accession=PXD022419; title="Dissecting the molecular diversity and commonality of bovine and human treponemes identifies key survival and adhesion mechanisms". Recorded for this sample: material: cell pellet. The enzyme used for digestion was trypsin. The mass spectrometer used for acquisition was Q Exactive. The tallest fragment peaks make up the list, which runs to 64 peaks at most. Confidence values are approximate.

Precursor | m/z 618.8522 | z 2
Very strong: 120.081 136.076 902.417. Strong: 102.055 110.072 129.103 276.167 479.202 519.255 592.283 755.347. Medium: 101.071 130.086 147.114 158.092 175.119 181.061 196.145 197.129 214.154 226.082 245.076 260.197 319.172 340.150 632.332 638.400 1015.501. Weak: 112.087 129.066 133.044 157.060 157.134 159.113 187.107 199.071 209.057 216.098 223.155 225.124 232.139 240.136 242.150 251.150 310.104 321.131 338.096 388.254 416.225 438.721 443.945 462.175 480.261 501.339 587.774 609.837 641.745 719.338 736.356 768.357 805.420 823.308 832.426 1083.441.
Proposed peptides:
- QLDELHLQIK - very strong
Theoretical neutral mass: 1235.6874 Da; Precursor mass error: +2.0 ppm; Share of listed intensity explained: 27%; Bond coverage: 6 of 9; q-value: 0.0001; Source protein: Aspartate--tRNA ligase (aspS, A0A0B7GXJ0); Protein positions: 579-588; Precursor neutral mass: 1235.690 Da; Order not fixed by the main ion series: Q1-L2, D3-L5
Marked peaks: 147.114: y1 | 260.197: y2 | 388.254: y3 | 501.339: y4 | 638.400: y5 | 242.150: b2 | 736.356: b6 | 129.103: y1-H2O | 130.086: y1-NH3 | 225.124: b2-NH3 | 340.150: b3-NH3 | 719.338: b6-NH3 | 832.426: b7-NH3 | 416.225: b7-H2O^2+ | 101.071: a1 | 214.154: a2 | 102.055: Imm-E | 110.072: Imm-H
Likely interfering peptide: ENEESNHLFYIC(+57.02)SGR, charge 3, m/z 618.94; its peaks: 175.119: y1 | 232.139: y2 | 319.172: y3 | 479.202: y4 | 755.347: y6 | 902.417: y7 | 1015.501: y8